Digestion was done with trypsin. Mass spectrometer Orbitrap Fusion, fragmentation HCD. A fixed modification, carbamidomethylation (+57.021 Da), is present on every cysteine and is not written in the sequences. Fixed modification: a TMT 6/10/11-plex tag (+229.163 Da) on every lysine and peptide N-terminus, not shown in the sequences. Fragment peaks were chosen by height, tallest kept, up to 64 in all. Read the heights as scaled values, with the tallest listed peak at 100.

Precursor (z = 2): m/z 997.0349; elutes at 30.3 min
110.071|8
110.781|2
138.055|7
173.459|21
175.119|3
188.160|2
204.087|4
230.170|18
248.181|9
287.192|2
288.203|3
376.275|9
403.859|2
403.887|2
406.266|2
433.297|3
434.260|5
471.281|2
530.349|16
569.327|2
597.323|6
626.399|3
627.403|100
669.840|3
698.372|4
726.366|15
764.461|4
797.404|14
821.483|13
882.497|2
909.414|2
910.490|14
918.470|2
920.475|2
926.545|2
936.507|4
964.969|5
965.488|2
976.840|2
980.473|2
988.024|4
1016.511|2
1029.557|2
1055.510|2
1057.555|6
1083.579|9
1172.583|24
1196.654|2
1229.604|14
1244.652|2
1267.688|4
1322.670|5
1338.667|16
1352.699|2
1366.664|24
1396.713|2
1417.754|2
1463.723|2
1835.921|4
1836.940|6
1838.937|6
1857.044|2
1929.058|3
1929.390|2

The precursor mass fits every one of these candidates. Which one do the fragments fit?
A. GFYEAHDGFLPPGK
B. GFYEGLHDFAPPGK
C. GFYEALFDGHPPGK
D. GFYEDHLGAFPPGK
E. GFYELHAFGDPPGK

C, sequence GFYEALFDGHPPGK.

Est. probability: 99%
Labelled peaks: 110.071 Imm-H, 230.170 tag ion, 287.192 b1+, 376.275 y1+, 406.266 a2+, 433.297 y2+, 434.260 b2+, 530.349 y3+, 569.327 a3+, 597.323 b3+, 627.403 y4+, 698.372 a4+, 726.366 b4+, 764.461 y5+, 797.404 b5+, 821.483 y6+, 882.497 a6+, 910.490 b6+, 936.507 y7+, 988.024 precursor-H2O++, 1029.557 a7+, 1057.555 b7+, 1083.579 y8+, 1172.583 b8+, 1196.654 y9+, 1229.604 b9+, 1267.688 y10+, 1338.667 a10+, 1366.664 b10+, 1463.723 b11+